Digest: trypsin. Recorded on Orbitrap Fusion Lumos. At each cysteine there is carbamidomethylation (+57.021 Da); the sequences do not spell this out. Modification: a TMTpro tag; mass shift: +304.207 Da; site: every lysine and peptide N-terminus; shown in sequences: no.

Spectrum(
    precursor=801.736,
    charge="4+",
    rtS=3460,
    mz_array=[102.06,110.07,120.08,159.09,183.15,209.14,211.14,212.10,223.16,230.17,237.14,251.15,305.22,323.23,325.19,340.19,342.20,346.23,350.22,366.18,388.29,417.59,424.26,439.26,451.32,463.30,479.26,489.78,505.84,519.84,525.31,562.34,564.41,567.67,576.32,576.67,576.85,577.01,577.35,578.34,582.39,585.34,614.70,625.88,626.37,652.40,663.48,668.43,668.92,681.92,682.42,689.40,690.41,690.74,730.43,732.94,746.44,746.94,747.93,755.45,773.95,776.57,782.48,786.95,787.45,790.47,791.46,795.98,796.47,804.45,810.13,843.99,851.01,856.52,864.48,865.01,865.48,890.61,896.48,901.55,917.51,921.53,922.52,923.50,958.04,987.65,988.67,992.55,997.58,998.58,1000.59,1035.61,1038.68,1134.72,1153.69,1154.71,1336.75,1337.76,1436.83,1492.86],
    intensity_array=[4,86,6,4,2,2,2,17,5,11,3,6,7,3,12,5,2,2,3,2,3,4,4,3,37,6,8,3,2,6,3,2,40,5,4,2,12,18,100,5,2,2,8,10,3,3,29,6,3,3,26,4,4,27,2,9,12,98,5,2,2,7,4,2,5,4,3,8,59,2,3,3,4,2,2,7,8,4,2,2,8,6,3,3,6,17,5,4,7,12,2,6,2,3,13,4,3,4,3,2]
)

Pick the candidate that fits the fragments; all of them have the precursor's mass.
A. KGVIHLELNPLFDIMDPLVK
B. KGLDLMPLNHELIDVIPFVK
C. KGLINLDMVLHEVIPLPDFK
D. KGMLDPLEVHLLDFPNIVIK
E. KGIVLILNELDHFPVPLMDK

Option D: KGMLDPLEVHLLDFPNIVIK. Matched b and y fragment ions: 3 for A, 5 for B, 4 for C, 26 for D and 1 for E.

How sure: confident
Peak identities: 577.35 -> b5++; 746.94 -> b8++; 110.07 -> Imm-H; 796.47 -> b9++; 564.41 -> y2; 451.32 -> y1; 663.48 -> y3; 690.74 -> b13+++; 682.42 -> b7++; 577.01 -> b10+++; 987.65 -> y6; 212.10 -> PN internal; 1153.69 -> b5; 325.19 -> PNI internal; 625.88 -> b6++; 479.26 -> LEVH internal; 614.70 -> b11+++; 865.01 -> b10++; 305.22 -> tag ion; 776.57 -> y4; 251.15 -> HL internal; 1035.61 -> b13++; 463.30 -> b3++; 519.84 -> b4++; 120.08 -> Imm-F; 340.19 -> PLE internal; 223.16 -> HL-CO internal; 576.32 -> PLEVH internal; 424.26 -> PNIV internal; 890.61 -> y5; 102.06 -> Imm-E; 439.26 -> LDPL internal; 652.40 -> b12+++; 350.22 -> VHL internal; 1134.72 -> y7; 237.14 -> VH internal; 681.92 -> y9++; 810.13 -> b16+++; 342.20 -> LEV internal; 211.14 -> PL internal; 1038.68 -> b4; 1492.86 -> b8; 366.18 -> EVH internal; 856.52 -> y12++; 183.15 -> PL-CO internal; 209.14 -> VH-CO internal